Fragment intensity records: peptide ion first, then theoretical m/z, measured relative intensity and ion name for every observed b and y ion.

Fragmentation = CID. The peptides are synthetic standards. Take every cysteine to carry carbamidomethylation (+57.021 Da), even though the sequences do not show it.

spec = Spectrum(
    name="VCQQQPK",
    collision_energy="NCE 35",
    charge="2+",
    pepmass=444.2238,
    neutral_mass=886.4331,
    msms={147.113: (3, "y1"), 244.166: (30, "y2"), 250.645: (5, "y4++"), 260.106: (41, "b2"), 314.674: (3, "y5++"), 372.224: (10, "y3"), 388.165: (11, "b3"), 394.690: (55, "y6++"), 500.283: (18, "y4"), 516.224: (10, "b4"), 628.341: (100, "y5"), 644.282: (20, "b5"), 788.372: (7, "y6")}
)

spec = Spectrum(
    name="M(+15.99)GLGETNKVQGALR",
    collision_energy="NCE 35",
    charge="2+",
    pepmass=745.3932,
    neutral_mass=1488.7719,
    msms={318.148: (11, "b3"), 416.262: (33, "y4"), 544.320: (67, "y5"), 586.823: (44, "y11++"), 643.389: (100, "y6"), 671.875: (22, "y13++"), 771.484: (22, "y7"), 847.398: (11, "b8"), 885.526: (33, "y8"), 946.466: (22, "b9"), 986.574: (56, "y9"), 1074.525: (11, "b10"), 1115.617: (11, "y10"), 1172.638: (56, "y11"), 1315.667: (11, "b13")}
)

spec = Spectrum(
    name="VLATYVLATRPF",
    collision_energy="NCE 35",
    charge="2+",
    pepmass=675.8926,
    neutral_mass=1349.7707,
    msms={263.139: (51, "y2"), 419.240: (13, "y3"), 520.288: (11, "y4"), 544.827: (5, "b10++"), 548.308: (3, "b5"), 569.816: (3, "y10++"), 591.325: (8, "y5"), 593.353: (2, "b11++"), 647.376: (5, "b6"), 704.409: (7, "y6"), 760.460: (5, "b7"), 803.477: (5, "y7"), 831.497: (6, "b8"), 932.545: (6, "b9"), 966.541: (2, "y8"), 1088.646: (100, "b10"), 1138.625: (2, "y10")}
)

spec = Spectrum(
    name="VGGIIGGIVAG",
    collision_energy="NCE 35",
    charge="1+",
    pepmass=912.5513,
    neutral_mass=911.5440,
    msms={327.203: (2, "b4"), 440.287: (4, "b5"), 473.272: (4, "y6"), 497.308: (4, "b6"), 554.330: (10, "b7"), 586.356: (5, "y7"), 667.414: (61, "b8"), 756.461: (2, "y9"), 766.482: (79, "b9"), 813.483: (2, "y10"), 837.519: (100, "b10")}
)

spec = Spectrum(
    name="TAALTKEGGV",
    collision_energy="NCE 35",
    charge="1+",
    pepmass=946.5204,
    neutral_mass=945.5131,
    msms={357.213: (4, "b4"), 458.261: (18, "b5"), 489.267: (29, "y5"), 586.356: (17, "b6"), 590.314: (33, "y6"), 703.398: (18, "y7"), 715.398: (100, "b7"), 772.420: (33, "b8"), 774.436: (24, "y8"), 829.441: (26, "b9"), 845.473: (1, "y9")}
)

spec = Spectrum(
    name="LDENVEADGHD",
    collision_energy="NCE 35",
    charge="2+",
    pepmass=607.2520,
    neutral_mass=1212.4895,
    msms={229.118: (9, "b2"), 257.598: (1, "y5++"), 271.104: (1, "y2"), 328.125: (9, "y3"), 358.161: (6, "b3"), 443.152: (20, "y4"), 472.204: (10, "b4"), 493.197: (9, "y9++"), 514.189: (38, "y5"), 540.733: (11, "b10++"), 550.710: (3, "y10++"), 571.272: (43, "b5"), 643.232: (100, "y6"), 700.315: (12, "b6"), 742.300: (20, "y7"), 771.352: (6, "b7"), 856.343: (20, "y8"), 886.379: (9, "b8"), 985.386: (19, "y9"), 1100.413: (5, "y10")}
)

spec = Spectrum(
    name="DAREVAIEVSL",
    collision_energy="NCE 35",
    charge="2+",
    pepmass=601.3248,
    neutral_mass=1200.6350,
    msms={187.071: (2, "b2"), 219.134: (27, "y2"), 318.202: (8, "y3"), 442.727: (17, "b8++"), 447.245: (46, "y4"), 472.215: (4, "b4"), 492.261: (58, "b9++"), 535.777: (42, "b10++"), 560.329: (6, "y5"), 571.283: (12, "b5"), 631.366: (6, "y6"), 642.321: (10, "b6"), 755.405: (100, "b7"), 884.447: (37, "b8"), 983.516: (62, "b9"), 1070.548: (4, "b10")}
)

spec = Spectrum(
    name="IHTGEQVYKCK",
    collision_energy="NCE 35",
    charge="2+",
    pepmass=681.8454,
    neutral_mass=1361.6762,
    msms={251.150: (43, "b2"), 307.143: (16, "y2"), 352.198: (10, "b3"), 435.238: (10, "y3"), 538.262: (7, "b5"), 556.774: (16, "y9++"), 598.302: (17, "y4"), 608.793: (16, "b10++"), 625.303: (58, "y10++"), 666.321: (6, "b6"), 697.370: (5, "y5"), 765.389: (18, "b7"), 825.429: (9, "y6"), 928.452: (18, "b8"), 954.471: (4, "y7"), 1011.493: (38, "y8"), 1056.547: (18, "b9"), 1112.541: (100, "y9"), 1216.578: (2, "b10")}
)

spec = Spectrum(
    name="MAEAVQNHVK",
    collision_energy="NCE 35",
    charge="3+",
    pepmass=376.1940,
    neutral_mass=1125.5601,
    msms={147.113: (1, "y1"), 203.085: (5, "b2"), 246.181: (1, "y2"), 332.127: (1, "b3"), 362.709: (2, "y6++"), 398.227: (6, "y7++"), 403.165: (1, "b4"), 441.200: (2, "b8++"), 462.749: (22, "y8++"), 497.283: (3, "y4"), 498.267: (100, "y9++"), 625.342: (2, "y5")}
)

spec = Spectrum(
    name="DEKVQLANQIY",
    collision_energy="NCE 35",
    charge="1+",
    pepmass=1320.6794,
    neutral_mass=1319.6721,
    msms={472.240: (4, "b4"), 537.267: (3, "y4"), 600.299: (7, "b5"), 608.304: (2, "y5"), 713.383: (22, "b6"), 721.388: (3, "y6"), 784.420: (27, "b7"), 849.446: (9, "y7"), 898.463: (17, "b8"), 948.515: (3, "y8"), 1026.521: (36, "b9"), 1076.610: (17, "y9"), 1139.605: (100, "b10"), 1205.652: (42, "y10")}
)

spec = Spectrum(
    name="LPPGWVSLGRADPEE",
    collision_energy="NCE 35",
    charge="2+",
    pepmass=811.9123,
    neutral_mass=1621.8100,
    msms={374.156: (21, "y3"), 489.183: (4, "y4"), 532.306: (2, "b10++"), 551.298: (6, "b5"), 560.220: (5, "y5"), 625.338: (10, "b12++"), 629.807: (2, "y11++"), 650.366: (12, "b6"), 673.864: (4, "b13++"), 706.844: (29, "y13++"), 716.321: (6, "y6"), 737.398: (10, "b7"), 738.386: (35, "b14++"), 755.370: (100, "y14++"), 773.342: (13, "y7"), 850.482: (7, "b8"), 886.427: (5, "y8"), 907.504: (5, "b9"), 973.458: (16, "y9"), 1063.605: (8, "b10"), 1072.527: (12, "y10"), 1134.642: (9, "b11"), 1249.669: (41, "b12"), 1258.606: (2, "y11"), 1315.628: (2, "y12"), 1412.680: (28, "y13")}
)

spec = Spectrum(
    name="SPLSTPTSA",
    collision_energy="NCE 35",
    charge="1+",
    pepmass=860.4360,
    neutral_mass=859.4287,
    msms={298.176: (24, "b3"), 375.187: (100, "y4"), 385.208: (2, "b4"), 476.235: (24, "y5"), 486.256: (54, "b5"), 563.267: (11, "y6"), 676.351: (3, "y7"), 684.356: (17, "b7"), 771.388: (47, "b8"), 773.404: (7, "y8")}
)

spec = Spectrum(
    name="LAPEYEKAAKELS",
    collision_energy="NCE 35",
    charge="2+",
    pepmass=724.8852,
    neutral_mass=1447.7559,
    msms={476.271: (3, "y4"), 519.777: (2, "y9++"), 547.309: (2, "y5"), 574.287: (2, "b5"), 615.822: (8, "b11++"), 618.346: (2, "y6"), 632.825: (100, "y11++"), 668.343: (5, "y12++"), 672.364: (11, "b12++"), 703.330: (4, "b6"), 746.441: (3, "y7"), 831.425: (2, "b7"), 875.483: (2, "y8"), 902.462: (2, "b8"), 973.499: (4, "b9"), 1038.547: (4, "y9"), 1101.594: (3, "b10"), 1264.642: (2, "y11")}
)

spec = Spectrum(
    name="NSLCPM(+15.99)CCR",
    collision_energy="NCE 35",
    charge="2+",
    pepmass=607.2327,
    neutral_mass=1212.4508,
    msms={202.082: (3, "b2"), 315.166: (24, "b3"), 335.150: (2, "y2"), 370.138: (2, "y5++"), 450.153: (18, "y6++"), 475.197: (28, "b4"), 495.180: (5, "y3"), 506.695: (35, "y7++"), 550.211: (10, "y8++"), 572.250: (4, "b5"), 719.285: (2, "b6"), 739.268: (100, "y5"), 899.299: (56, "y6"), 1012.383: (7, "y7")}
)